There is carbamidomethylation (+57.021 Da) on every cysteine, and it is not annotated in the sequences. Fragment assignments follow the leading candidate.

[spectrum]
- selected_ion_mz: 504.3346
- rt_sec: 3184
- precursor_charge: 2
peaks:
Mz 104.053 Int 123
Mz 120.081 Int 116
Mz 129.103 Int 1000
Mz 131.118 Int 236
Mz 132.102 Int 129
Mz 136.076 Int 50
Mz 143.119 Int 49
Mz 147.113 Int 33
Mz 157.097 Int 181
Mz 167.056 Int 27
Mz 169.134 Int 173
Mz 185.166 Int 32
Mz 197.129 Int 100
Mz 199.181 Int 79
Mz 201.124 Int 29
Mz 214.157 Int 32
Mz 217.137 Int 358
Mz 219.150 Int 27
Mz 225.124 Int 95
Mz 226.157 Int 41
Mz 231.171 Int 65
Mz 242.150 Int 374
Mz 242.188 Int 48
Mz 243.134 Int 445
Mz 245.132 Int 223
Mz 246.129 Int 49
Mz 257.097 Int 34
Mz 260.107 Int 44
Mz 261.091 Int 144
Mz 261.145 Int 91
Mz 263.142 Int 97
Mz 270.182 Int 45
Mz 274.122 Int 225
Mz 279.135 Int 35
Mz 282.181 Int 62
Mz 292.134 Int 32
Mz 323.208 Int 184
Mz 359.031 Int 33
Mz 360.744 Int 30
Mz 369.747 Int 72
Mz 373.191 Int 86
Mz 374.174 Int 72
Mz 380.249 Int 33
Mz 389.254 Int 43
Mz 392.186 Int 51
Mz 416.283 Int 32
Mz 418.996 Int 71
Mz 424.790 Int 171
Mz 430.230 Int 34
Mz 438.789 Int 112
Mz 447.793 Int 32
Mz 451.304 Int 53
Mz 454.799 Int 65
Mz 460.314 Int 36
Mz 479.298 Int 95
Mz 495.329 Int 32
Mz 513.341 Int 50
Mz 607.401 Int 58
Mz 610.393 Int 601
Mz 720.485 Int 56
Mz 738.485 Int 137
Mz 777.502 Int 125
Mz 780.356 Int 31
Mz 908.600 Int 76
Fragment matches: 129.10 a2; 610.39 y6; 323.21 int KPP; 157.10 b2; 738.49 y7; 132.10 y1; 777.50 b8; 438.79 b9^2; 479.30 int PPKGV; 908.60 y9; 369.75 y7^2; 231.17 y2; 454.80 y9^2; 720.49 b7; 451.30 int KPPK; 513.34 y5; 242.19 a3; 270.18 b3; 389.25 b8^2; 380.25 b8-18^2; 495.33 b5; 416.28 y4; 360.74 b7^2
Top candidate: VGIKPPKGVL [very high, 99%]
Modified residues: none; Mass error: +0.7 ppm; Matched intensity: 44%; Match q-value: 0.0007; Observed mass: 1006.655 Da; Cleavage: one end was not made by the enzyme

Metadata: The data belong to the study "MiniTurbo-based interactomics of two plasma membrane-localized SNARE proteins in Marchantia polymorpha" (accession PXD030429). The biological material was derived from Marchantia polymorpha. Enzyme used for proteolysis: trypsin. Instrument: Q Exactive; fragmentation: HCD.